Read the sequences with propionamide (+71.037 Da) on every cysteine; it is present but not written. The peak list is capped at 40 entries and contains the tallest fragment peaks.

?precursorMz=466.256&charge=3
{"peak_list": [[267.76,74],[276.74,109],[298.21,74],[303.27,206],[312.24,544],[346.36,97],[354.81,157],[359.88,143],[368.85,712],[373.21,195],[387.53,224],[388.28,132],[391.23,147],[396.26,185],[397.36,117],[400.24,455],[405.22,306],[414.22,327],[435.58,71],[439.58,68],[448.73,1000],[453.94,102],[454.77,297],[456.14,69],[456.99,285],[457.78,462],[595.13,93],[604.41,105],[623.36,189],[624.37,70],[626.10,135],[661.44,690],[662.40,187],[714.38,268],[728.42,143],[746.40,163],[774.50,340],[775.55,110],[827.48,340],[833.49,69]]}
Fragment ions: 276.74 = b(5)(2+), 312.24 = b(6)(2+), 359.88 = b(7)-H2O(2+), 368.85 = b(7)(2+), 400.24 = y(11)(3+), 604.41 = y(5), 623.36 = b(6), 624.37 = b(6) 13C, 626.10 = b(12)(2+) or y(12)-H2O(2+), 661.44 = y(6), 662.40 = y(6) 13C, 774.50 = y(7), 775.55 = y(7) 13C
Rank 1: KAHNTAIGSEIQK - 0.99
Modifications: none
Monoisotopic mass: 1395.7470 Da
Explained intensity: 40%
Bond coverage: 5 of 12
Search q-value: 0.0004
Residues whose order the peaks leave open: K1-A2, H3-T5, S9-K13

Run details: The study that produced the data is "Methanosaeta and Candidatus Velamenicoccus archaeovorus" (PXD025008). The sample: run type: fraction series; organism: Methanosaeta and Candidatus Velamenicoccus archaeovorus (enrichment culture); material: cells; medium: methanogenic medium with limonene as carbon source; extract: 10 000 S pellet (10kS cells); fraction: gel slice 04. Digestion was done with trypsin. Instrument used: LTQ Orbitrap Velos. Fragmentation used: CID. MS2 resolution: low (0.5 m/z tolerance).